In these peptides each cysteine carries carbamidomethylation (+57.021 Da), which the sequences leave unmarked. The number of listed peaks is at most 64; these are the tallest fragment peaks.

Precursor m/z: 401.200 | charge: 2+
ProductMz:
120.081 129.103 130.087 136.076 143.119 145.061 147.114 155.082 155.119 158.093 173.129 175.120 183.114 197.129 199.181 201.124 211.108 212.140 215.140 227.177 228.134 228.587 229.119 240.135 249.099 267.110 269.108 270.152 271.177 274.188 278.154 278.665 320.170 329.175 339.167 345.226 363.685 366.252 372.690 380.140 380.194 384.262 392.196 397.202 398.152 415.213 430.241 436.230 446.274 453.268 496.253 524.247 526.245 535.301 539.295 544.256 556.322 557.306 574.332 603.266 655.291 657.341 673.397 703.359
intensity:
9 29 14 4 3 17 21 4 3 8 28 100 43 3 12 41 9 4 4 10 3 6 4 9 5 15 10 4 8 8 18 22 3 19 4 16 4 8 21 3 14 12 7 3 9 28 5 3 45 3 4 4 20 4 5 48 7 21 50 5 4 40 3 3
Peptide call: GSLEHMK (99%)
Mods: none
Formula: C33H56N10O11S
Monoisotopic mass: 800.3851 Da
Share of listed intensity explained: 37%
Backbone bonds with an ion: 6 of 6
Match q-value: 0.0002
Protein match: Centrosome-associated protein CEP250 (CEP250, Q9BV73)
Species: Homo sapiens
Measured neutral mass: 800.385 Da
Order not shown by the fragments: none
Ions assigned:
| m/z | ion |
|---|---|
| 147.114 | y1 |
| 278.154 | y2 |
| 415.213 | y3 |
| 544.256 | y4 |
| 657.341 | y5 |
| 329.175 | y5²⁺ |
| 372.690 | y6²⁺ |
| 145.061 | b2 |
| 524.247 | b5 |
| 655.291 | b6 |
| 129.103 | y1-H2O |
| 130.087 | y1-NH3 |
| 397.202 | y3-H2O |
| 526.245 | y4-H2O |
| 320.170 | y5-H2O²⁺ |
| 363.685 | y6-H2O²⁺ |
| 240.135 | b3-H2O |
| 496.253 | a5 |
| 392.196 | parent-H2O²⁺ |
| 380.140 | internal EHM-H2O |
| 380.194 | internal LEH |
| 398.152 | internal EHM |

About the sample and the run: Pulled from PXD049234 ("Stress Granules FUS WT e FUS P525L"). This one is from Homo sapiens. Sample conditions: material: stress granule immunoprecipitate; genotype: FUS P525L; treatment: anti-GFP pull-down (GFP-G3BP1); stress: sodium arsenite 0.5 mM. Protein cleavage by trypsin. The measurements used Orbitrap Exploris 480 as the mass spectrometer and HCD for fragmentation.